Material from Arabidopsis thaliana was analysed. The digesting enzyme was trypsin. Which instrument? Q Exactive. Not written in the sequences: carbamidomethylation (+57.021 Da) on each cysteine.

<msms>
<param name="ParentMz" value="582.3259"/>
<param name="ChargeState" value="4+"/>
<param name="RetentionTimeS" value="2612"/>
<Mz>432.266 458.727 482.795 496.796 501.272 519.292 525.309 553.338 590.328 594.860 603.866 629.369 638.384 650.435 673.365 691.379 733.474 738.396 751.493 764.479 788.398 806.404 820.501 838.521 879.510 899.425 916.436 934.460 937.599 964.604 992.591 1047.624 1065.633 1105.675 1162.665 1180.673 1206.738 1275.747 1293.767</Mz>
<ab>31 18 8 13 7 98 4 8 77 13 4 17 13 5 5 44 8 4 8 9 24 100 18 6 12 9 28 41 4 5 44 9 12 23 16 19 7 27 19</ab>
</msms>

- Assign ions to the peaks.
  458.727 (y(9)-H2O++) | 496.796 (b(9)++) | 501.272 (y(5)-H2O) | 519.292 (y(5)) | 553.338 (b(10)++) | 590.328 (y(6)) | 594.860 (b(11)-H2O++) | 603.866 (b(11)++) | 638.384 (b(12)-H2O++) | 650.435 (internal-PIRGLL) | 673.365 (y(7)-H2O) | 691.379 (y(7)) | 738.396 (y(21)+++) | 788.398 (y(8)-H2O) | 806.404 (y(8)) | 879.510 (b(8)) | 916.436 (y(9)-H2O) | 934.460 (y(9)) | 964.604 (a(9)) | 992.591 (b(9)) | 1105.675 (b(10)) | 1206.738 (b(11)) | 1275.747 (b(12)-H2O) | 1293.767 (b(12))

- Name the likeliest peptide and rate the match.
  IDLNPIRGLLTSVQDTASSVAR - 99%

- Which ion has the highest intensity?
  The m/z 806.404 peak is y(8), meaning the last 8 residues (DTASSVAR), charge 1+.

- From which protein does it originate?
  Probable plastid-lipid-associated protein 2, chloroplastic (PAP2, O49629), residues 236 to 257; it is shared, with other genes numbering 3.

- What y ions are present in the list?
  y5, y6, y7, y8, y9 and y21.

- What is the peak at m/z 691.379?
  You are looking at y(7) at m/z 691.379, which corresponds to the last 7 residues (TASSVAR), charge 1+.